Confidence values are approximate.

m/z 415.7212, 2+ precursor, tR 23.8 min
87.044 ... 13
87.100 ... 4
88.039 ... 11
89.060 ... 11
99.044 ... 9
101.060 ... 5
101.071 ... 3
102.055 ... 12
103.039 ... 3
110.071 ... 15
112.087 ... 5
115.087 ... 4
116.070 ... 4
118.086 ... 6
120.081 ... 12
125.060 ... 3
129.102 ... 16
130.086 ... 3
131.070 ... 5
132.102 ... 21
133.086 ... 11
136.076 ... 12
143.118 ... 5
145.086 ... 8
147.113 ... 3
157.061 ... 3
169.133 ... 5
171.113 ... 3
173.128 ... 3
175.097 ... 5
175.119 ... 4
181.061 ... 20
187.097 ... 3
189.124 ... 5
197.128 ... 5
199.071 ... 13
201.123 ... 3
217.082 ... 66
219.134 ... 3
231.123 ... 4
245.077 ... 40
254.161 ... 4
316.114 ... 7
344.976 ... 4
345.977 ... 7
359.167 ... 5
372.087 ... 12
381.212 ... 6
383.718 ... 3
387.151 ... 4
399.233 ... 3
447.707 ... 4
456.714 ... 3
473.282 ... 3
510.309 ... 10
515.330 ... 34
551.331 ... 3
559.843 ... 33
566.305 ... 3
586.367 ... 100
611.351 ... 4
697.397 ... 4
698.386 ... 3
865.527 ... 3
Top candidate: DEAVRAGL
Confidence: 95%
Precursor error: -1.8 ppm | Matched intensity: 48% | Bond coverage: 4 of 7
Fragment annotation:
88.04 → a1
102.06 → E immonium
112.09 → R-NH3 immonium
132.10 → y1
171.11 → y2-H2O
189.12 → y2
217.08 → a2
245.08 → b2
316.11 → b3
399.23 → y4-NH3
515.33 → y5
586.37 → y6
697.40 → y7-H2O
698.39 → y7-NH3

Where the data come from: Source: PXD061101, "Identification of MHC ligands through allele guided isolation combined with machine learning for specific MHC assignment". Organism: Homo sapiens. The workflow contained no protease digestion step. Instrument = Q Exactive; fragmentation = HCD.